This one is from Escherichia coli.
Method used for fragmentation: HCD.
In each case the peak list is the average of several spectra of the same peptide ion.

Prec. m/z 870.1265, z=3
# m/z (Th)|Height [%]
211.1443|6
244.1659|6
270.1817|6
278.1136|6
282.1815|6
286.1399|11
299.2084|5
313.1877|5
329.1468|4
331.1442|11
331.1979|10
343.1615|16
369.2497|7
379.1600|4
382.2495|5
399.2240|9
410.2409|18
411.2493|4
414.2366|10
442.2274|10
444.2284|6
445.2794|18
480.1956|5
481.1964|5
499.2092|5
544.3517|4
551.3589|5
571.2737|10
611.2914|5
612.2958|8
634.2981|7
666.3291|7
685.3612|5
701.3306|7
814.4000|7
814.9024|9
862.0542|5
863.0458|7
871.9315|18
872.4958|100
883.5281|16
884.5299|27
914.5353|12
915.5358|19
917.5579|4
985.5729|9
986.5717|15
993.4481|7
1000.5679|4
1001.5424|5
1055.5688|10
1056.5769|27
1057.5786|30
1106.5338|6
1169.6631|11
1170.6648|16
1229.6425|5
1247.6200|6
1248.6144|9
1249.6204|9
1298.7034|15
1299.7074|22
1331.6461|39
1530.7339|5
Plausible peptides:
* MAQILDTTPQPAQN(+0.98)IAPSAVIGATAK (tentative, 60%)
* anything else (tentative, 40%)
Ions assigned: 914.5353: y(10); 331.1442: b(3); 985.5729: y(11); 1249.6204: b(12)-H2O; 444.2284: b(4)